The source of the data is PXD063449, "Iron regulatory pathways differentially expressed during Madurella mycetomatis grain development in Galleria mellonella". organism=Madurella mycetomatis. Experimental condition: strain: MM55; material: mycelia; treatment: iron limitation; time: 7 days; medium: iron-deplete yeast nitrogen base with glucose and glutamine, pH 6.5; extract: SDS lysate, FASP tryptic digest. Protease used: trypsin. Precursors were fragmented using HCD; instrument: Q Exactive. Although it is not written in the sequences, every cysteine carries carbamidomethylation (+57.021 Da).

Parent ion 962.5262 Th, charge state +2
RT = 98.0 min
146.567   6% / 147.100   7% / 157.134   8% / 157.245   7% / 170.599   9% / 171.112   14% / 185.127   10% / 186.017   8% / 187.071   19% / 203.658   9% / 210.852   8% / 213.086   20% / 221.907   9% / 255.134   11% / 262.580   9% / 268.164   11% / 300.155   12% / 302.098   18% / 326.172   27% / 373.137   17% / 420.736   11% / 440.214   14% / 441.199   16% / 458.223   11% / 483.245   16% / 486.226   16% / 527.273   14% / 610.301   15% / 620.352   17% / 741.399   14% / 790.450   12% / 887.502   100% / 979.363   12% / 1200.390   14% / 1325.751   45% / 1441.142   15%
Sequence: LGEDALPDLIPGLMQTLK
Confidence: high
Modifications: none
Molecular formula: C86H146N20O27S
Explained intensity: 51%
Species: Madurella mycetomatis
Measured neutral mass: 1923.038 Da
Peak labels:
b2 171.112
int. IPG 268.164
b3 300.155
int. GED 302.098
int. LPD 326.172
int. GEDA 373.137
a5 458.223
b5 486.226
y5 620.352
y7 790.450
y8 887.502
y12 1325.751